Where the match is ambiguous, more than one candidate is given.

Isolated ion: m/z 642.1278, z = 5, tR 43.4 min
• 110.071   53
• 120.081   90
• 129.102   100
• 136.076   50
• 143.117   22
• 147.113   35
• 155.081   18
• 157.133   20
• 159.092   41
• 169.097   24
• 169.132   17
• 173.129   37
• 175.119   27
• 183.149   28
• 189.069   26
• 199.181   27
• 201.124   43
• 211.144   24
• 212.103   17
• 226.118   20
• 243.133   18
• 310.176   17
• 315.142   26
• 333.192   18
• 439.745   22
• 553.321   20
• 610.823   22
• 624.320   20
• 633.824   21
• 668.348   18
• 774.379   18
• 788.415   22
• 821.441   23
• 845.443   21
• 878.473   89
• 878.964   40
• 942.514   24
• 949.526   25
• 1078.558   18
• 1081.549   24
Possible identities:
  MGATAGWAVTVYDKPASFFKEAPLDLQHR: 90%
PTMs: none
Formula: C147H220N38O41S
Theoretical neutral mass: 3205.6019 Da
Mass error: +0.2 ppm
Share of listed intensity explained: 58%
Cleavages seen: 9 of 28
Residues the ladder does not order: M1-G2, A3-V11, Y12-D13, K14-K20, P23-L24, L26-H28
Fragment assignments: 175.119 = y1 | 553.321 = y4 | 668.348 = y5 | 878.473 = y7 | 439.745 = y7^2 | 949.526 = y8 | 1078.558 = y9 | 942.514 = y16^2 | 1081.549 = y18^2 | 189.069 = b2 | 169.097 = int. PA | 173.129 = int. VT-28 | 183.149 = int. PL-28 | 201.124 = int. VT | 211.144 = int. PL | 315.142 = int. AGW | 110.071 = imm H | 120.081 = imm F | 136.076 = imm Y | 159.092 = imm W

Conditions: Sample details: run type: standard. Fragmentation used: HCD. Origin: chemical peptide synthesis.